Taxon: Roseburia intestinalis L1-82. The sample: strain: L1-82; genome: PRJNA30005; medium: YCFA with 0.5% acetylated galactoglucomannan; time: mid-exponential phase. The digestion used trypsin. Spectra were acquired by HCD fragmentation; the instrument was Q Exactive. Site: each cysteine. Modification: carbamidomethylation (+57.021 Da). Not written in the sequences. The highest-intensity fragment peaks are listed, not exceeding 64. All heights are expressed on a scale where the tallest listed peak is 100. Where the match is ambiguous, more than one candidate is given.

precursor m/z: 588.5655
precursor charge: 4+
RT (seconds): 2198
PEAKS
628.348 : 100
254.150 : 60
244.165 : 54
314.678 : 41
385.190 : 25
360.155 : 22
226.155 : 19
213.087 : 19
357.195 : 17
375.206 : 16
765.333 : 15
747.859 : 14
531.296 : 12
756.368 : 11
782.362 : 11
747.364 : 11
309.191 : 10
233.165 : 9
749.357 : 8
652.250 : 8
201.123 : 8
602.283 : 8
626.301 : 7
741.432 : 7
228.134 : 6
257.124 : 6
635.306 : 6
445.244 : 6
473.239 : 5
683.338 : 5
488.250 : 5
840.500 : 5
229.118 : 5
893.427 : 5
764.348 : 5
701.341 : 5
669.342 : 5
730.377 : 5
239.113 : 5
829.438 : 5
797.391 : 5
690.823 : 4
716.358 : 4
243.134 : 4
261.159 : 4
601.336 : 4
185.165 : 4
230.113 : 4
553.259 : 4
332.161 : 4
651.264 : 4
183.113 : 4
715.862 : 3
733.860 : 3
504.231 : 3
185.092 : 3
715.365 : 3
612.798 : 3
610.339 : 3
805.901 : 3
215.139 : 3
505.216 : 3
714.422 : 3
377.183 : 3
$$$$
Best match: QQQHM[Oxidation]IKPDFIEVLPGVMPK
Certainty: very high
Chemical formula: C106H171N27O29S2
Bond coverage: 9 of 19
Protein match: Glycerol uptake operon antiterminator regulatory protein (glpP, C7GAT0)
Neutral mass: 2350.233 Da
Order taken from the database: Q3-I6, K7-F10, I11-E12, G16-V17, P19-K20
Fragment assignments:
y2 244.165
y3 375.206
y5 531.296
y6 628.348
y6++ 314.678
y7 741.432
y8 840.500
b2 257.124
b6 782.362
b10++ 635.306
b12++ 756.368
b13++ 805.901
y2-H2O 226.155
y3-H2O 357.195
b2-H2O 239.113
b4-H2O 504.231
b4-NH3 505.216
b5-H2O 651.264
b5-NH3 652.250
b6-H2O 764.348
b6-NH3 765.333
b7-NH3 893.427
b9-NH3++ 553.259
b10-H2O++ 626.301
b11-NH3++ 683.338
b12-H2O++ 747.364
b12-NH3++ 747.859
b13-NH3++ 797.391
internal PD-CO 185.092
internal EV-CO 201.123
internal PD 213.087
internal IE-CO 215.139
internal EV 229.118
internal FI-CO 233.165
internal IE 243.134
internal PGV 254.150
internal FI 261.159
internal PDF 360.155
internal PGVM 385.190
internal PDFI 473.239
internal KPDF 488.250
internal PDFIE 602.283